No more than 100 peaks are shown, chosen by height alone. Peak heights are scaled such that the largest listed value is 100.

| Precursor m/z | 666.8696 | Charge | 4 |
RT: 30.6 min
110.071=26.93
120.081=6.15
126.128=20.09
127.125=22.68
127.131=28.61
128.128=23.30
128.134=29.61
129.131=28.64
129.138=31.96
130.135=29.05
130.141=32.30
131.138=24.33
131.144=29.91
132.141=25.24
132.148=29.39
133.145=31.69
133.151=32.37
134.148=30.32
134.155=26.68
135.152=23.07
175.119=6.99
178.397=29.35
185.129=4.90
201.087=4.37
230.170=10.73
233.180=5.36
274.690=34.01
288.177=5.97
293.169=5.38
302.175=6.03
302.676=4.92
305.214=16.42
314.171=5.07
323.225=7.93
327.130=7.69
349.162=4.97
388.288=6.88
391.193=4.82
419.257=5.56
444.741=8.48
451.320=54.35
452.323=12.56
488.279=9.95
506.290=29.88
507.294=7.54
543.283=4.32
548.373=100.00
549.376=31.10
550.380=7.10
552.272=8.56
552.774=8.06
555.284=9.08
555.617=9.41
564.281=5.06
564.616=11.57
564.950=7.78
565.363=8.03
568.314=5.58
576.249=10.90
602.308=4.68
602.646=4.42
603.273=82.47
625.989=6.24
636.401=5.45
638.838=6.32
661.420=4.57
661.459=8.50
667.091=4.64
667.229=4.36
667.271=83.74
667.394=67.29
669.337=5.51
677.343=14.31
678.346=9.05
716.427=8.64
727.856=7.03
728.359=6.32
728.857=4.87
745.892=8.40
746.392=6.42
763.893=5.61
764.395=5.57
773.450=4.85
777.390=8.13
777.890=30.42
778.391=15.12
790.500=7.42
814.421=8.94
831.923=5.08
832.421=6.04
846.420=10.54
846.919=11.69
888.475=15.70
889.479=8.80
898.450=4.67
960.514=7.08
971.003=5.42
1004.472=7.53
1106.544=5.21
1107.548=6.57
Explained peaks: y1 +K[+304.2071] (451.320); y2 +P (548.373); y2 2+ (274.690); y3 +L (661.459); y4 +E (790.500); b1 +[+304.2071]-N (419.257); b2 +S (506.290); b4 +PL (716.427); b5 +G (773.450); b6 +D (888.475); b8 +AM[+15.9949] (1106.544); b11 2+ +PHN (727.856); b12 2+ +V (777.390); b13 3+ +H (564.281); b2-H2O (488.279); int(LAE) (314.171); int(PHN) (349.162); H immonium (110.071); tag ion (305.214); tag reporter (126.128); tag reporter (127.125); tag reporter (127.131); tag reporter (128.128); tag reporter (128.134); tag reporter (129.131); tag reporter (129.138); tag reporter (130.135); tag reporter (130.141); tag reporter (131.138); tag reporter (131.144); tag reporter (132.141); tag reporter (132.148); tag reporter (133.145); tag reporter (133.151); tag reporter (134.148); tag reporter (134.155); tag reporter (135.152); y1 iso1 (452.323); b2 iso1 (507.294); y2 iso1 (549.376); y2 iso2 (550.380); b11 2+ iso1 (728.359); b11 2+ iso2 (728.857); b6 iso1 (889.479); b8 iso1 (1107.548)
Proposed sequence: [+304.2071]-NSPLGDAM[+15.9949]PHNVHLAELPK[+304.2071], confident, 99%
Modifications: a TMTpro tag on the N-terminus, oxidation on M8 and a TMTpro tag on K19 | Formula: C105[13C]14H192N28[15N]4O34S | Theoretical neutral mass: 2663.4351 Da | Precursor error: +5.3 ppm | Intensity explained: 59% | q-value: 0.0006 | From protein: Nucleolar protein NET1 (NET1, P47035) | Protein positions: 451-469 | Protein's organism: Saccharomyces cerevisiae

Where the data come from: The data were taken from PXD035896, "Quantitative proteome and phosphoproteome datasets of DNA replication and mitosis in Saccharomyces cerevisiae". Organism: Saccharomyces cerevisiae. The sample: strain: W303; material: cells; genotype: wild type; medium: YEPD (yeast extract, peptone, glucose); method: TMT isobaric labelling. Proteolytic enzyme: trypsin. Precursors were fragmented using HCD.